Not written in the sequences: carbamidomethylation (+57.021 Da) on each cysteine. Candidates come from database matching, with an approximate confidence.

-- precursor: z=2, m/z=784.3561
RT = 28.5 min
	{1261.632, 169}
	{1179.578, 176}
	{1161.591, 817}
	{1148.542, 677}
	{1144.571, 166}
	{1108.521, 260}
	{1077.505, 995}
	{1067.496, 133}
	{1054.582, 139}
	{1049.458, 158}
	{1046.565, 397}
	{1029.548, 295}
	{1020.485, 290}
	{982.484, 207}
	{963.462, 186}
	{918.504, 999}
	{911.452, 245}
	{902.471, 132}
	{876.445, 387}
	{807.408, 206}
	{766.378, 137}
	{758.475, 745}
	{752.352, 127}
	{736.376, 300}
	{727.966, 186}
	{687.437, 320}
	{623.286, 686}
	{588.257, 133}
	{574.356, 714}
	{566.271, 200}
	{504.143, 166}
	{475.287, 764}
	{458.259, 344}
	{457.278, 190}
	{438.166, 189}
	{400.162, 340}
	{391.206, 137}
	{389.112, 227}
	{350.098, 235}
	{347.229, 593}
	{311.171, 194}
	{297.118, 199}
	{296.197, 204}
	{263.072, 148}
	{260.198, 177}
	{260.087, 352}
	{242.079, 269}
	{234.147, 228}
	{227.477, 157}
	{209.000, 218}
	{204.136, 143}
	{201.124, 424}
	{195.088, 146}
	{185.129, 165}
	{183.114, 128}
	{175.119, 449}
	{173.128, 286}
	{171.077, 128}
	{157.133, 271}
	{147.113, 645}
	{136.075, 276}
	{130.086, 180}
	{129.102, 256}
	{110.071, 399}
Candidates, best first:
- GDSM(ox)DQCALVQSIK - 0.99
Mass error: -2.6 ppm
Cleavages seen: 11 of 13
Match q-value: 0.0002
Protein match: Collagen alpha-3(VI) chain (COL6A3, E1BB91)
Measured neutral mass: 1566.698 Da
Residues whose order the peaks leave open: G1-S3
Peak identities:
129.102 y1-18
130.086 y1-17
147.113 y1
157.133 AL-28 internal
173.128 SI-28 internal
183.114 SI-18 internal
185.129 AL internal
201.124 SI internal
242.079 b3-18
260.087 b3
260.198 y2
347.229 y3
350.098 DSM(ox) internal
389.112 b4-18
457.278 y4-18
458.259 y4-17
475.287 y4
504.143 b5-18
574.356 y5
687.437 y6
758.475 y7
918.504 y8
1029.548 y9-17
1046.565 y9
1144.571 y10-17
1161.591 y10

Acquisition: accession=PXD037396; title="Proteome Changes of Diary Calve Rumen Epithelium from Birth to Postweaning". Taxon: Bos taurus. Sample conditions: strain: Holstein; material: rumen epithelium. The proteins underwent trypsin digestion. Tandem mass spectra were obtained on Q Exactive HF by means of HCD fragmentation.